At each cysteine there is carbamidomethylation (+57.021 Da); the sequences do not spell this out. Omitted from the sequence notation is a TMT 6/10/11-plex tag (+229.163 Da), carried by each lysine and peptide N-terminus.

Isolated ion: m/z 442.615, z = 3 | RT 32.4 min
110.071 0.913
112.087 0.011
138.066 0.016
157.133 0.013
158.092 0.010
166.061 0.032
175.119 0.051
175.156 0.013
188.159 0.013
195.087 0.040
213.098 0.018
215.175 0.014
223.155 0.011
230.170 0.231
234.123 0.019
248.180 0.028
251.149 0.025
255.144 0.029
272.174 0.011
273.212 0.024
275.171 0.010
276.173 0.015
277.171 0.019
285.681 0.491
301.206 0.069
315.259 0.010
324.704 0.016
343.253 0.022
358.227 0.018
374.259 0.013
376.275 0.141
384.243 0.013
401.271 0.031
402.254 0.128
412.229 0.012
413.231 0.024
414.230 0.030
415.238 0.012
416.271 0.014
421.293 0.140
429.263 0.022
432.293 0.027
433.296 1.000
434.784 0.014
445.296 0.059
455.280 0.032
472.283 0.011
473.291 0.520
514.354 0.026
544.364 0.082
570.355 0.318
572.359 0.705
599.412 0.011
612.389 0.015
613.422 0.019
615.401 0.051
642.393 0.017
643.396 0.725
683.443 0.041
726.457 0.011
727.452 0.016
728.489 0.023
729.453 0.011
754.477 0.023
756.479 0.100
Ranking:
#1 ATAVAIHGK (99%)
Chemical formula: C54[13C]8H106N14[15N]2O15
Explained intensity: 88%
Order taken from the database: none
Ions assigned: 110.071 immonium H, 195.087 int HG, 223.155 int IH-CO, 230.170 intact tag, 251.149 int IH, 273.212 a1+, 277.171 y3-NH3++, 285.681 y3++, 301.206 b1+, 374.259 a2+, 376.275 y1+, 384.243 b2-H2O+, 402.254 b2+, 416.271 y2-NH3+, 433.296 y2+, 445.296 a3+, 455.280 b3-H2O+, 473.291 b3+, 544.364 a4+, 570.355 y3+, 572.359 b4+, 615.401 a5+, 643.396 b5+, 683.443 y4+, 728.489 a6+, 754.477 y5+, 756.479 b6+

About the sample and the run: Proteins were proteolysed with trypsin.